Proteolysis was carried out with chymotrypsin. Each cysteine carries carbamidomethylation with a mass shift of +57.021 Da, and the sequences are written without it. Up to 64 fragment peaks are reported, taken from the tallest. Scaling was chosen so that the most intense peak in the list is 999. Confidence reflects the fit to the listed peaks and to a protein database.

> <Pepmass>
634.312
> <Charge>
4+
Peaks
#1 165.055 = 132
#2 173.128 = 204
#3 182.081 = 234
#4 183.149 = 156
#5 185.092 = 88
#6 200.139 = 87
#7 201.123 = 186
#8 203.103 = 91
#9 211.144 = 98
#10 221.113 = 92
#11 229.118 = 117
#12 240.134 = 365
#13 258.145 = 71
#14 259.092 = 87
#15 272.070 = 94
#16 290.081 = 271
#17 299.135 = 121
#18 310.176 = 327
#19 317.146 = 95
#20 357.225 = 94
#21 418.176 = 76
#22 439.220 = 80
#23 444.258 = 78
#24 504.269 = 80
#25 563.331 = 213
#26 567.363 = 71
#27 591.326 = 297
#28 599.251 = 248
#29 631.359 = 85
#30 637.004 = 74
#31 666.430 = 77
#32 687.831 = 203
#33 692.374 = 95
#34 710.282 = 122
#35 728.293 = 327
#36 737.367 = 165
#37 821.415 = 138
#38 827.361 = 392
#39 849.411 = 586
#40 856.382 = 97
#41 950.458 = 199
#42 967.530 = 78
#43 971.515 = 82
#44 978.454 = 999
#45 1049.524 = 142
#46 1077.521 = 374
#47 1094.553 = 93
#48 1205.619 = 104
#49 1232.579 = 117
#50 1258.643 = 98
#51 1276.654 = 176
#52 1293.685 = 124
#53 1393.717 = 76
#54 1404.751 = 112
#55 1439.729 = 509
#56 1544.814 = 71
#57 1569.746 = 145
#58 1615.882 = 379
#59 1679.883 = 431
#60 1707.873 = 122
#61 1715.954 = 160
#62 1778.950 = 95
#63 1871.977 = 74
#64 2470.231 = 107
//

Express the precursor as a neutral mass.
The calculation (m/z − 1.00728) × 4 returns 2533.219 Da.

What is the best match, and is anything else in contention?
1. SLRSFEEEVKAKM[+15.9949]GVVECEKY, 0.99

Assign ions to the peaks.
173.13: a2
182.08: y1
200.14: internal KA
201.12: b2
229.12: internal EV
240.13: internal EK-H2O
258.15: internal EK
259.09: internal EE
272.07: internal EC-H2O
290.08: internal EC
310.18: y2
357.23: b3
418.18: internal CEK
439.22: y3
444.26: b4
563.33: a5
591.33: b5
599.25: y4
710.28: y5-H2O
728.29: y5
821.42: a7
827.36: y6
849.41: b7
950.46: a8
978.45: b8
1049.52: a9
1077.52: b9
1205.62: b10
1258.64: b11-H2O
1276.65: b11
1393.72: y12-CH4SO
1404.75: b12
1544.81: b14-CH4SO
1679.88: a15
1707.87: b15
1871.98: b17-CH4SO

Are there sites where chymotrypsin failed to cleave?
Missed after L2 and F5; count 2.

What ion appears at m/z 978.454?
Peak at m/z 978.454, assigned b8: the first 8 residues (SLRSFEEE), charge 1+.

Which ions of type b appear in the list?
b2, b3, b4, b5, b7, b8, b9, b10, b11, b12 and b15.

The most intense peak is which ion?
The peak at m/z 978.454 is the ion b8, which here means the first 8 residues (SLRSFEEE), charge 1+.